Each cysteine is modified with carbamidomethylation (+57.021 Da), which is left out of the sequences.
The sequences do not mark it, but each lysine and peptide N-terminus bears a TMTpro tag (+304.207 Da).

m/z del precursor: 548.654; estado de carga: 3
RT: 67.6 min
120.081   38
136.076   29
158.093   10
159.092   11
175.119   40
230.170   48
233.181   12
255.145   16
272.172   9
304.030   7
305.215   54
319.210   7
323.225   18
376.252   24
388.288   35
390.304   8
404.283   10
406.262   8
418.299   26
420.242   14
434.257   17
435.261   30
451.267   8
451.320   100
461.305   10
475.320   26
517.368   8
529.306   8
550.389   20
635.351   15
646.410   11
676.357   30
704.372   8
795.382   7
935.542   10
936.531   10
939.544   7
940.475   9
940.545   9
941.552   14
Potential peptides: {"AVCCLSVVK": 0.99}
Molecular formula: C59[13C]14H128N14[15N]4O19S2
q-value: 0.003
Measured neutral mass: 1642.940 Da
Residues the ladder does not order: L5-V7
Matched peaks: 305.215 (intact tag), 376.252 (b1+), 451.320 (y1+), 475.320 (b2+), 550.389 (y2+), 635.351 (b3+), 795.382 (b4+)

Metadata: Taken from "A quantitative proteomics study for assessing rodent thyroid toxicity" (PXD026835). Organism of origin: Rattus norvegicus. Proteins were digested with trypsin. Measured on Q Exactive HF (HCD).